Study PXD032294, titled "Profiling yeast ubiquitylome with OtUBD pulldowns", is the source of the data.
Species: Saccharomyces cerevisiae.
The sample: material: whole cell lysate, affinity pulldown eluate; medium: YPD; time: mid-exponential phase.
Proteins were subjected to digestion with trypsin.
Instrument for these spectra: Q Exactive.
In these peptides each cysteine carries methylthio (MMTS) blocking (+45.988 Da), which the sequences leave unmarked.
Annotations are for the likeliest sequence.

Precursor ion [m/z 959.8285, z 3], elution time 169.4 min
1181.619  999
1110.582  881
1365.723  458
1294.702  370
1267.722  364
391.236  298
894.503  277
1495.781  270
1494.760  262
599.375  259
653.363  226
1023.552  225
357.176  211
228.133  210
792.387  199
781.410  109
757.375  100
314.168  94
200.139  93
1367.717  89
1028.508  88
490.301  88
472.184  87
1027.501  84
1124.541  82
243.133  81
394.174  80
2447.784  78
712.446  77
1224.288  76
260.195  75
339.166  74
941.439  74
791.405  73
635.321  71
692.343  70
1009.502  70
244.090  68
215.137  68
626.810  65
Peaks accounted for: y2 +LK 260.195; y3 +M 391.236; y4 +V 490.301; y5 +Y 653.363; y6 +Q 781.410; y7 +I 894.503; y8 +E 1023.552; y9 +S 1110.582; y10 +A 1181.619; y11 +L 1294.702; y12 +A 1365.723; y13 +E 1494.760; b9 1027.501; b12^2+ +ENL 692.343; b14^2+ +EA 792.387; b9-18 1009.502; b11-18^2+ 626.810; NL-28 internal 200.139; EI-28 internal 215.137; NL internal 228.133; EI internal 243.133; NE internal 244.090; LEA internal 314.168; NEI-18 internal 339.166; NEI internal 357.176; YVM internal 394.174; PMNE internal 472.184; b9 isotope 1028.508
Top candidate: EGKKPMNEIENLEALASEIQYVMLK [probable, 90%]
Modifications: none; Calculated monoisotopic mass: 2876.4664 Da; Matched intensity: 79%; Cleavages seen: 13 of 24; From protein: Vacuolar transporter chaperone complex subunit 4 (VTC4, P47075); Order taken from the database: E1-I9, E10-L12, L24-K25